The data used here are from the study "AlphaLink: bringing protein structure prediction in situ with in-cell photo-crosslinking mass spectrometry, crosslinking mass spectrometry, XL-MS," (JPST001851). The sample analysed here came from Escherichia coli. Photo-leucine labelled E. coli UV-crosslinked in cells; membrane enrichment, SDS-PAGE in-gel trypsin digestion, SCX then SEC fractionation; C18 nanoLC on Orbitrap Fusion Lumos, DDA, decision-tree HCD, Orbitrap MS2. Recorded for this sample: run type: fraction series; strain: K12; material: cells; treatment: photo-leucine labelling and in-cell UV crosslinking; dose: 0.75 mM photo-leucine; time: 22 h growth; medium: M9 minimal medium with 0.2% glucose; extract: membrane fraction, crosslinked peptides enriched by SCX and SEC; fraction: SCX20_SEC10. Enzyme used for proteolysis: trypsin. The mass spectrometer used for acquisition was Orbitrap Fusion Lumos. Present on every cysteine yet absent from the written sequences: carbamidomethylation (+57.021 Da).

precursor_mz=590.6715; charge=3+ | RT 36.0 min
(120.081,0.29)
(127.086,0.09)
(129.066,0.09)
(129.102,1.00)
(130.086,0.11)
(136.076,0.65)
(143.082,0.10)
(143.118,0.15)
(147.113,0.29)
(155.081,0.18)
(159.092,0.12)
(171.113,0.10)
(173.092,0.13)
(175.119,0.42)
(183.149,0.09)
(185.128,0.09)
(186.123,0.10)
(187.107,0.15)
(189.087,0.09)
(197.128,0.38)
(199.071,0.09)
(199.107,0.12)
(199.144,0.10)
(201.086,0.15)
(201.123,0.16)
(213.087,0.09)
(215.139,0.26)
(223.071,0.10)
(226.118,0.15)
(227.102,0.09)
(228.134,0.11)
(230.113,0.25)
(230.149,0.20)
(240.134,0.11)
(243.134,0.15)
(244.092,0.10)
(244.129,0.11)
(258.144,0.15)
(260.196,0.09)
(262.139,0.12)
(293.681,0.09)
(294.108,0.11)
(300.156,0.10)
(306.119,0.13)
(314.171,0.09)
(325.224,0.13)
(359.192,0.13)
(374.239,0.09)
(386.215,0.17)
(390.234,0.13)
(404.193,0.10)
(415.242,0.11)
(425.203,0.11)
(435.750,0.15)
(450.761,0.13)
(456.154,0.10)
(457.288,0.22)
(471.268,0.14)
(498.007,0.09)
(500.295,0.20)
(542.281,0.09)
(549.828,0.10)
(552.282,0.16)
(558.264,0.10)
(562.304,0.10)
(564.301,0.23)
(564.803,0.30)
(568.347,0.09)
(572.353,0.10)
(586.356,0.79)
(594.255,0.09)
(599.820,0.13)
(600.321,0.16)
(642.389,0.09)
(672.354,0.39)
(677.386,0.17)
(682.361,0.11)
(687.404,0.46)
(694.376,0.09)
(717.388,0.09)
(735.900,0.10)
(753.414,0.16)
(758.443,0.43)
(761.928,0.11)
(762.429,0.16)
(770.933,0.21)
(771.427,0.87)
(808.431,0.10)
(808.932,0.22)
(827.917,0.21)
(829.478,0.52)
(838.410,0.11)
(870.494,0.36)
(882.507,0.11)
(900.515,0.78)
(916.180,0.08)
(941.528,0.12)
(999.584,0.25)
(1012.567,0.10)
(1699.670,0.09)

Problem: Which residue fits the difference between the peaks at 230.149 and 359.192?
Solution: Spacing 129.043 -> glutamate (E), residue mass 129.043.

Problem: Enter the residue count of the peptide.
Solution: Peptide length = 17 residues.

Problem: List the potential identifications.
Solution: TKELAEVVAAATPVKDK
Estimated confidence: firm, 99%
Lower-ranked matches: nothing close

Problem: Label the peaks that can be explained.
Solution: 129.102 y1-H2O+; 130.086 y1-NH3+; 143.082 int AA; 143.118 int VA-CO; 147.113 y1+; 155.081 int AT-H2O; 171.113 int VA; 173.092 int AT; 185.128 int LA; 187.107 y3-NH3++; 197.128 int PV; 199.107 int TP; 199.144 int VV; 201.086 int AE; 215.139 int EL-CO; 230.149 b2+; 240.134 int KE-H2O; 243.134 int EL; 244.129 y2-H2O+; 258.144 int KE; 262.139 y2+; 293.681 y5++; 300.156 int AEV; 314.171 int ELA; 325.224 int PVK; 359.192 b3+; 386.215 b7++; 390.234 y3+; 415.242 y8++; 435.750 b8++; 450.761 y9++; 471.268 b9++; 500.295 y10++; 549.828 y11++; 568.347 y5-H2O+; 586.356 y5+; 672.354 b6+; 687.404 y6+; 753.414 b7-H2O+; 758.443 y7+; 761.928 y15-H2O++; 762.429 y15-H2O++ isotope; 770.933 y15++; 771.427 b7+; 829.478 y8+; 870.494 b8+; 882.507 y9-H2O+; 900.515 y9+; 941.528 b9+; 999.584 y10+; 1012.567 b10+